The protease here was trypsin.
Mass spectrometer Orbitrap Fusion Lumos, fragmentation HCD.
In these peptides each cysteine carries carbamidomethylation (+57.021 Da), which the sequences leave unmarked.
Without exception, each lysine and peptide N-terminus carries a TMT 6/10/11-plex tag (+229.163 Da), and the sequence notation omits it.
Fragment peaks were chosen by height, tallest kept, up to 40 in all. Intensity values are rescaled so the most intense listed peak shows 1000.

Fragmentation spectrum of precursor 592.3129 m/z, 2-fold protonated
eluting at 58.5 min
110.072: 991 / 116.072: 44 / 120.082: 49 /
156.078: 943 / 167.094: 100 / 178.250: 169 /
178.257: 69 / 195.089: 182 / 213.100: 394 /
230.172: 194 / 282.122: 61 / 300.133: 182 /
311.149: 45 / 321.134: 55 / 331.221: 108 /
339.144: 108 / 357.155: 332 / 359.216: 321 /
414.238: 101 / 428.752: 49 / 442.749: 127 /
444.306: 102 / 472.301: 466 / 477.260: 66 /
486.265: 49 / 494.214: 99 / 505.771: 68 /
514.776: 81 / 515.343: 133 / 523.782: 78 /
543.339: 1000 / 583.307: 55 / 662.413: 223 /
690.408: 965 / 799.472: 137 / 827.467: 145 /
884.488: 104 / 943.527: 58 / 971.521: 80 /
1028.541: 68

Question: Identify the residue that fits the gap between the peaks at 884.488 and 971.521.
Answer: Gap: 87.033 | Match: serine (S) | Residue mass: 87.032

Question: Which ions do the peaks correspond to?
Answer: 156.078 -> y1 +H | 213.100 -> y2 +G | 300.133 -> y3 +S | 357.155 -> y4 +G | 494.214 -> y5 +H | 359.216 -> b1 +E | 472.301 -> b2 +L | 543.339 -> b3 +A | 690.408 -> b4 +F | 827.467 -> b5 +H | 414.238 -> b5(2+) | 884.488 -> b6 +G | 442.749 -> b6(2+) | 971.521 -> b7 +S | 486.265 -> b7(2+) | 1028.541 -> b8 +G | 514.776 -> b8(2+) | 195.089 -> y2-H2O | 282.122 -> y3-H2O | 339.144 -> y4-H2O | 477.260 -> b7-H2O(2+) | 505.771 -> b8-H2O(2+) | 331.221 -> a1 | 444.306 -> a2 | 515.343 -> a3 | 662.413 -> a4 | 799.472 -> a5 | 943.527 -> a7 | 583.307 -> precursor-H2O(2+) | 110.072 -> imm H | 120.082 -> imm F | 230.172 -> intact tag

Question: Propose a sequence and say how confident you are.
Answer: ELAFHGSGH (prob. 99%)